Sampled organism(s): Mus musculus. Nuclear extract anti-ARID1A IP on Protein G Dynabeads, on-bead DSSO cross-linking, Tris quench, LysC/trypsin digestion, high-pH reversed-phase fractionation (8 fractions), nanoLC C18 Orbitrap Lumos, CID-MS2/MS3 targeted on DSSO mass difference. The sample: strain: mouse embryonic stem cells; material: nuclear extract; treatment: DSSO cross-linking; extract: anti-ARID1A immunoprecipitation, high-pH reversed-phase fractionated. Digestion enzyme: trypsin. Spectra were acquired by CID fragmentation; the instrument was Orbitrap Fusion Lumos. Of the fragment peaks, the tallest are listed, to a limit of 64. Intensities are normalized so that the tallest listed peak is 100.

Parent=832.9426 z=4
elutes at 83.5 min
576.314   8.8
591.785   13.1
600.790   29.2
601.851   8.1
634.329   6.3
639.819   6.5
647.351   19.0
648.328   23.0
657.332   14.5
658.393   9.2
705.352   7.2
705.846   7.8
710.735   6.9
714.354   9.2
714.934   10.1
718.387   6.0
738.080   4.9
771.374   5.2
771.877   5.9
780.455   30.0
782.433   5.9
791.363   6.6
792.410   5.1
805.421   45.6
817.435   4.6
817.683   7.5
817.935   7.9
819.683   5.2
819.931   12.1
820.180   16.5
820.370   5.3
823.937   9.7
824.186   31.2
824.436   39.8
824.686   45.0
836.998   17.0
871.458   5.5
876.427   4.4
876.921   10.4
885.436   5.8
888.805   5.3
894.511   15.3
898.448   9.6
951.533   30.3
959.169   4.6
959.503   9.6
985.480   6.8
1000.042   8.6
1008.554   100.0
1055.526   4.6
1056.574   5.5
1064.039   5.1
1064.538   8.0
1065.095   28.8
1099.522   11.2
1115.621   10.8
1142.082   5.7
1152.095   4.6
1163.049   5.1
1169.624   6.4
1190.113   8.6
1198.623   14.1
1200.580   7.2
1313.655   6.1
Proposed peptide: SIVHPSYNSNTLNNDIMLIK[Formyl]LKSAASLNSR (0.60); alternatively SIVHPSYNSNTLNNDIMLIKLK[Formyl]SAASLNSR (0.25)
Too few site-determining ions to place the modification firmly.
Protein match: Serine protease 1 (PRSS1, P00760); Taxon: Bos taurus; Measured neutral mass: 3327.741 Da
Matched peaks, assuming the first:
576.314 y5
647.351 y6
718.387 y7
805.421 y8
601.851 y11++
658.393 y12++
714.934 y13++
780.455 y14++
836.998 y15++
894.511 y16++
951.533 y17++
1008.554 y18++
1065.095 y19++
1115.621 y20++
898.448 b8
985.480 b9
1099.522 b10
1200.580 b11
600.790 b11++
1313.655 b12
657.332 b12++
714.354 b13++
771.374 b14++
885.436 b16++
1064.039 b19++
1142.082 b20++
1198.623 b21++
1000.042 y18-NH3++
1056.574 y19-NH3++
591.785 b11-H2O++
648.328 b12-H2O++
705.352 b13-H2O++
705.846 b13-NH3++
820.370 b15-NH3++
876.427 b16-H2O++
876.921 b16-NH3++
1055.526 b19-NH3++
1190.113 b21-NH3++
771.877 b14++ iso1
1064.538 b19++ iso1